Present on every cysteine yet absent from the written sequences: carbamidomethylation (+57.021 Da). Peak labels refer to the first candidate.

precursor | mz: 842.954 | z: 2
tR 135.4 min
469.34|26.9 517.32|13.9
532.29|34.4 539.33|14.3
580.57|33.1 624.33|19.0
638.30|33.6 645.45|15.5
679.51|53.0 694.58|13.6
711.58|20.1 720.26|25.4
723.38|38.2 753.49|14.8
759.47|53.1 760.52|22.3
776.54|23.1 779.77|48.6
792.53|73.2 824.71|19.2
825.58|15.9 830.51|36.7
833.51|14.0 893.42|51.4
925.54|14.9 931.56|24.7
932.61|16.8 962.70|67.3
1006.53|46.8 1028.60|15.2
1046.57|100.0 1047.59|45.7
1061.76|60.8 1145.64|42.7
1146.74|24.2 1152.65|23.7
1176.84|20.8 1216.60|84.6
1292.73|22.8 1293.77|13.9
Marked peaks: 469.34 is b4; 624.33 is y5; 679.51 is b6; 723.38 is y6; 776.54 is b14^2+; 792.53 is b7; 893.42 is y8; 962.70 is b9; 1006.53 is y9; 1061.76 is b10; 1176.84 is b11; 1216.60 is y11
Proposed sequence: KLNIPIIGIVDTNCD
ID confidence: near certain
Not ruled out: none close
PTMs: only the fixed ones | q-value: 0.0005

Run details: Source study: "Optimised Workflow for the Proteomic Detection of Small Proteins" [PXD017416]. Organism(s): Bacillus subtilis subsp. subtilis str. 168. Sample conditions: strain: 168 trp+; material: cells; extract: trypsin digest; method: LTQ Orbitrap Elite, CID. Protein digestion was performed with trypsin. Precursors were fragmented using CID. MS2 resolution: low (0.5 m/z tolerance).